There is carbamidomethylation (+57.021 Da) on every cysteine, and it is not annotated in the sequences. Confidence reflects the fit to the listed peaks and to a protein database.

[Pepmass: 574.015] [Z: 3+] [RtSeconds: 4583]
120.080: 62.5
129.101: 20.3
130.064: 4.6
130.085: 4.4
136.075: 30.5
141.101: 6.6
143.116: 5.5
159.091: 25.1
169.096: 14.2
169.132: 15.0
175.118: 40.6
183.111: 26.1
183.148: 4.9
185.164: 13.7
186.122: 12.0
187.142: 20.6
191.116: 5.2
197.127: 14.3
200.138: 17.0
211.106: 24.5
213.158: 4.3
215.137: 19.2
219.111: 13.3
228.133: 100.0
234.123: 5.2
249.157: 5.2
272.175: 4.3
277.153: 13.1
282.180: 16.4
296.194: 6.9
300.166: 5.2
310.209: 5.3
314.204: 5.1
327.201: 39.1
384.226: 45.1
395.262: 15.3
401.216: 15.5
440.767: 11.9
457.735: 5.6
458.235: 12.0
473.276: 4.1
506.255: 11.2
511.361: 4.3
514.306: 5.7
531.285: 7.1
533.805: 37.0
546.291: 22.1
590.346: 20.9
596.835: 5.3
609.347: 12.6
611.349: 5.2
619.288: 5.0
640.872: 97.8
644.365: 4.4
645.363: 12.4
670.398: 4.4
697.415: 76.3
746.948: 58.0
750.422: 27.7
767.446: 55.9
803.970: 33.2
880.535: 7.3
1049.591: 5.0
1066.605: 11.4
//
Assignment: LNVITIWLPPLRER, probability 99%
Formula: C81H134N22O19 | Monoisotopic mass: 1719.0196 Da | Matched intensity: 68% | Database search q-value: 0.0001 | Observed mass: 1719.023 Da | Residues the ladder does not order: P10-E13
Peak labels:
m/z 175.118: y1+ +R
m/z 670.398: y5+
m/z 767.446: y6+ +P
m/z 384.226: y6++
m/z 880.535: y7+ +L
m/z 440.767: y7++
m/z 1066.605: y8+ +W
m/z 533.805: y8++
m/z 590.346: y9++ +I
m/z 640.872: y10++ +T
m/z 697.415: y11++ +I
m/z 746.948: y12++ +V
m/z 803.970: y13++ +N
m/z 228.133: b2+ +LN
m/z 327.201: b3+ +V
m/z 750.422: y6-NH3+
m/z 1049.591: y8-NH3+
m/z 211.106: b2-NH3+
m/z 200.138: a2+
m/z 185.164: int(VI-CO)
m/z 187.142: int(IT-CO)
m/z 197.127: int(IT-H2O)
m/z 213.158: int(VI)
m/z 215.137: int(IT)
m/z 272.175: int(IW-CO)
m/z 296.194: int(VIT-H2O)
m/z 300.166: int(IW)
m/z 314.204: int(VIT)
m/z 401.216: int(TIW)
m/z 159.091: imm(W)

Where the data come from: Taxonomy: Moorella thermoacetica ATCC 39073. The sample: strain: ATCC 39073; material: spores; treatment: sporulation at 55 °C; medium: meat liver agar; extract: total spore protein extract. The sample was digested using trypsin. The instrument was Exactive Plus, and the fragmentation method was HCD.